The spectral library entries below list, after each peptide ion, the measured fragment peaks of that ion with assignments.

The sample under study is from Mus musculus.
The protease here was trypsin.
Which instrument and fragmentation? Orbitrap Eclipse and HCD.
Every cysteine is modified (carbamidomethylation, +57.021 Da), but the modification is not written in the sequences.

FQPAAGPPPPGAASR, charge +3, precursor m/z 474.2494
558.299(100.00) (y6)
655.350(75.59) (y7)
572.281(73.73) (b6)
120.080(50.34) (F immonium)
752.403(43.38) (y8)
297.155(31.62) (int. QPA)
328.179(29.13) (y7²⁺)
165.102(27.34)
276.134(25.42) (b2)
129.102(22.34)
169.096(18.30) (int. PA)
461.248(17.96) (y5)
394.207(16.82) (int. PAAGP)
425.231(16.76) (y9²⁺)
181.636(16.52)
175.118(16.24) (y1)
977.515(15.37) (y11)
141.101(14.73) (int. PA-CO)
376.706(14.60) (y8²⁺)
178.053(13.34)
849.453(13.12) (y9)
906.475(12.79) (y10)
240.133(12.43) (int. PAA)
669.335(11.76) (b7)
226.118(11.15) (int. QP)
259.107(11.06) (b2-NH3)
408.188(10.35)
638.326(8.57) (y7-NH3)
444.224(8.44) (b4)
210.025(8.13)
554.274(7.86) (b6-H2O)
423.205(7.34)
147.112(6.95)
541.273(6.82) (y6-NH3)
791.380(6.51)
136.076(6.24)
540.287(6.10) (y6-H2O)
186.123(5.83)
143.117(5.68)
269.161(5.41)
451.715(5.34)
491.263(5.29) (int. PAAGPP)
555.256(5.27) (b6-NH3)
155.081(5.19) (int. GP)
568.777(4.98)
242.081(4.85)
252.134(4.85) (int. GPP)
127.086(4.79) (int. GP-CO)
407.685(4.65)
279.653(4.63) (y6²⁺)
195.112(4.43) (int. PP)
286.645(4.43)
528.269(4.40)
544.292(4.35)
637.339(4.26) (y14²⁺)
1048.555(4.23) (y12)
231.112(4.08)
395.220(4.03)
719.396(3.98)
335.171(3.95)
616.308(3.89)
978.504(3.83)
527.262(3.81)
614.352(3.72)
Confidence: 0.99

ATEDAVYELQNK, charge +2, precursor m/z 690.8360
794.405(100.00) (y6)
129.102(71.84) (y1-H2O)
181.635(51.20)
310.176(37.84)
709.389(37.05)
210.025(33.71)
610.320(31.85)
147.112(30.01) (y1)
502.297(29.91) (y4)
173.091(27.73) (b2)
143.118(27.16)
297.158(26.37)
145.097(26.05) (a2)
594.908(25.74)
261.157(25.53) (y2)
1079.535(24.76) (y9)
650.478(23.99)
178.053(23.94)
230.076(23.70)
893.464(23.63) (y7)
155.081(23.20) (b2-H2O)
389.215(20.95) (y3)
923.531(20.14)
470.189(19.93) (b5-H2O)
600.663(19.14)
822.472(18.51)
622.841(18.01)
1037.562(17.51)
953.473(17.47)
631.343(17.38) (y5)
293.114(16.79)
964.511(16.62) (y8)
372.187(16.46) (y3-NH3)
425.202(16.08)
488.199(14.48) (b5)
244.129(14.47) (y2-NH3)
468.254(14.10)
102.055(14.05) (E immonium)
316.115(13.95) (int. EDA)
130.086(13.85) (y1-NH3)
198.087(13.80)
315.164(13.67)
245.075(13.59)
186.123(13.58)
244.166(13.56)
714.144(12.98)
478.161(12.79)
242.148(12.55)
428.248(12.52)
240.133(12.49)
201.123(12.36)
482.948(12.35)
216.098(12.34)
136.075(12.25) (Y immonium)
110.071(12.08)
509.201(11.50)
682.308(11.49)
101.071(11.10) (Q immonium)
323.136(10.97)
638.346(10.94)
178.224(10.74)
120.081(10.04)
100.075(9.68)
126.876(8.77)
Confidence: 0.99